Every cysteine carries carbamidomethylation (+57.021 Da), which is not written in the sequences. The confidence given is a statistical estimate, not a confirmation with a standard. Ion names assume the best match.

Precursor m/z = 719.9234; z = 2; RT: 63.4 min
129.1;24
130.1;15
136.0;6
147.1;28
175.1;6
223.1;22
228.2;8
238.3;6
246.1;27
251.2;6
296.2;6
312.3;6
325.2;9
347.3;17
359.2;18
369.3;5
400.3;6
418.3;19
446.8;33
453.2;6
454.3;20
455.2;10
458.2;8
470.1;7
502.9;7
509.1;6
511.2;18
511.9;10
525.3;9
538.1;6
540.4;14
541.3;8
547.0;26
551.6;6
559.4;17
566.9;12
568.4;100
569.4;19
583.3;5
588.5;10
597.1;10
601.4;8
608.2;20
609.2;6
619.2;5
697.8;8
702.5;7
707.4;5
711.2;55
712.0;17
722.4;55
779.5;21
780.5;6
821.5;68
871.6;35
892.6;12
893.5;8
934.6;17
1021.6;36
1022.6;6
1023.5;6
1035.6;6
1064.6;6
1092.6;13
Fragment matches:
147.1 → y1 +K
246.1 → y2 +V
347.3 → y3 +T
418.3 → y4 +A
871.6 → y8
568.4 → b5
779.5 → b7 +PN
892.6 → b8 +L
446.8 → b8(2+)
1021.6 → b9 +E
1092.6 → b10 +A
547.0 → b10(2+)
400.3 → y4-18
325.2 → b3-17
540.4 → a5
1064.6 → a10
129.1 → a1 or y1-18
711.2 → prec-18(2+)
569.4 → b5 M+1
780.5 → b7 M+1
893.5 → b8 M+1
1022.6 → b9 M+1
Possible identities: {"RANLIPNLEATVK": "99%"}
Modifications: none
Formula: C63H111N19O19
Theoretical neutral mass: 1437.8304 Da
Intensity explained: 51%
Backbone bonds with an ion: 7 of 12
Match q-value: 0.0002
Residues the ladder does not order: R1-I5, P6-N7

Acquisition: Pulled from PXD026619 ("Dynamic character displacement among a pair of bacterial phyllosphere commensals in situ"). The study's record names Rhizobium sp. Leaf68 and Sphingomonas sp. Leaf257. The proteins underwent trypsin digestion. Acquisition details: instrument Orbitrap Fusion, fragmentation HCD. Expect fragment mass errors of up to 0.5 m/z.